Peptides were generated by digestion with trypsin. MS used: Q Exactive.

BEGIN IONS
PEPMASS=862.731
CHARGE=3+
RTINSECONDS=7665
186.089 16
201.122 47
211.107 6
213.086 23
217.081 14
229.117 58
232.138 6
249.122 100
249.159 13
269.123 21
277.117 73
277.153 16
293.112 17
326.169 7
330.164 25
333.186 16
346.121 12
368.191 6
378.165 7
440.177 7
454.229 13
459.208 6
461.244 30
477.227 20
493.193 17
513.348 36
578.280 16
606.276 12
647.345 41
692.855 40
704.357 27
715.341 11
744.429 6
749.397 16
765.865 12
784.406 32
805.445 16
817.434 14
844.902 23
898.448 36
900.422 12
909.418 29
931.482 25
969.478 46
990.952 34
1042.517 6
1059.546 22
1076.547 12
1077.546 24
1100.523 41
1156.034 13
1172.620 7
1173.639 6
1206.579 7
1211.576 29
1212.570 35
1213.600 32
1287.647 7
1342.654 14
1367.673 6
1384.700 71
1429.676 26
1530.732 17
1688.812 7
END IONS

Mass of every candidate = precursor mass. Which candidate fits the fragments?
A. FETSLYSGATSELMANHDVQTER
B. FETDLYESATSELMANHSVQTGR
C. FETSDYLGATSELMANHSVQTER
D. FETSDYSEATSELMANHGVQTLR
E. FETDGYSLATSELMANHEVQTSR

Answer: B, FETDLYESATSELMANHSVQTGR. Number of matched b and y ions: 3 for A, 22 for B, 2 for C, 2 for D and 3 for E.

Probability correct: 99%
Explained peaks: 201.122 internal DL-CO | 217.081 internal TD | 229.117 internal DL | 232.138 y2 | 249.122 a2 | 249.159 internal LY-CO | 277.117 b2 | 277.153 internal LY | 293.112 internal YE | 330.164 internal TDL | 333.186 y3 | 346.121 internal ETD | 378.165 b3 | 459.208 internal ETDL | 461.244 y4 | 493.193 b4 | 578.280 a5 | 606.276 b5 | 647.345 y6 | 715.341 y13 2+ | 765.865 y14 2+ | 784.406 y7 | 844.902 y16 2+ | 898.448 y8 | 900.422 y17-H2O 2+ | 909.418 y17 2+ | 969.478 y9 | 990.952 y18 2+ | 1100.523 y10 | 1213.600 y11 | 1342.654 y12 | 1429.676 y13 | 1530.732 y14 | 1688.812 y16